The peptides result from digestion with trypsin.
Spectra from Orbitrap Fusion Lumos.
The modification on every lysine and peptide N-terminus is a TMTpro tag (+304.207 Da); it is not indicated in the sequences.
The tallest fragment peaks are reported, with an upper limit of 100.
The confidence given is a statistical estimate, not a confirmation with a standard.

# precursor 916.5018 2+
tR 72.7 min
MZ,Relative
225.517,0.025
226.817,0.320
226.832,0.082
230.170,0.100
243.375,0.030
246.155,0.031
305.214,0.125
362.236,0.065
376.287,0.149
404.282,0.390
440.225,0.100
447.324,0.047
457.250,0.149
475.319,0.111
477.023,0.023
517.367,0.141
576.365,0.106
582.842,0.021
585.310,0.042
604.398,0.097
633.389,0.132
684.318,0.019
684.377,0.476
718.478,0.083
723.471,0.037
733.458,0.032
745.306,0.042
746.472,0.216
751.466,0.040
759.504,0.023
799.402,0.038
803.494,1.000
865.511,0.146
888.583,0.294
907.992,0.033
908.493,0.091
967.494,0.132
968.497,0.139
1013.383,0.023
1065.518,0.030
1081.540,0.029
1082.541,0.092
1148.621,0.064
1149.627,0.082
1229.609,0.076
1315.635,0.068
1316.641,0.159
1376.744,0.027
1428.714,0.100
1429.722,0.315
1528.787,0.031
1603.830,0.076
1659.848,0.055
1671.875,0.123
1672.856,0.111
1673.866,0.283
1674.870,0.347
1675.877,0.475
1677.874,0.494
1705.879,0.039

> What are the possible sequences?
{"VLSFNPADVQPNAR": "near certain"}

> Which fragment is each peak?
246.155 → y2
305.214 → cleaved tag
376.287 → a1
404.282 → b1
440.225 → y4-NH3
457.250 → y4
517.367 → b2
585.310 → y5
604.398 → b3
684.377 → y6
723.471 → a4
733.458 → b4-H2O
751.466 → b4
799.402 → y7
865.511 → b5
907.992 → precursor-NH3++
967.494 → y9
968.497 → y9 iso1
1081.540 → y10
1148.621 → b8
1149.627 → b8 iso1
1315.635 → y12
1428.714 → y13

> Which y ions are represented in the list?
y2, y4, y5, y6, y7, y9, y10, y12 and y13.

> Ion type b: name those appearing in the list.
b1, b2, b3, b4, b5 and b8.

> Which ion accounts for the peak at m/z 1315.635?
m/z 1315.635 corresponds to y12, i.e. the last 12 residues (SFNPADVQPNAR), charge 1+.